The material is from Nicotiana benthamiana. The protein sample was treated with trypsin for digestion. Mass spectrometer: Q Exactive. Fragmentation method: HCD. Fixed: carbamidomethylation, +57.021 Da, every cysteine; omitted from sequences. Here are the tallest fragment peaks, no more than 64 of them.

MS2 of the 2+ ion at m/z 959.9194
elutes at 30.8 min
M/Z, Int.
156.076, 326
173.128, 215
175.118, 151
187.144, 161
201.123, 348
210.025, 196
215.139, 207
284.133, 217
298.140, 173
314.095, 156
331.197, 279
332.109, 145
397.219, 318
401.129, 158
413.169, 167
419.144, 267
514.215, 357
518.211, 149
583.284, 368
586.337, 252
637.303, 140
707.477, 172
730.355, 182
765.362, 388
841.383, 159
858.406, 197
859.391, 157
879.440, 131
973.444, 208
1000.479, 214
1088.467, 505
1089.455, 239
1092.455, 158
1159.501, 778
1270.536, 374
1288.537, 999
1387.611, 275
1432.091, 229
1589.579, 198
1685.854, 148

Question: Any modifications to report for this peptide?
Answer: No reportable modification.

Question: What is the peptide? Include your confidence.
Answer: LSDDTVEADDQFGELGAH (0.99)

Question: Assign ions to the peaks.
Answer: 156.08 = y1; 284.13 = y3; 397.22 = y4; 583.28 = y6; 730.36 = y7; 858.41 = y8; 973.44 = y9; 1088.47 = y10; 1159.50 = y11; 1288.54 = y12; 1387.61 = y13; 201.12 = b2; 841.38 = y8-NH3; 1270.54 = y12-H2O; 298.14 = b3-H2O; 413.17 = b4-H2O; 514.22 = b5-H2O; 173.13 = a2; 332.11 = internal DDT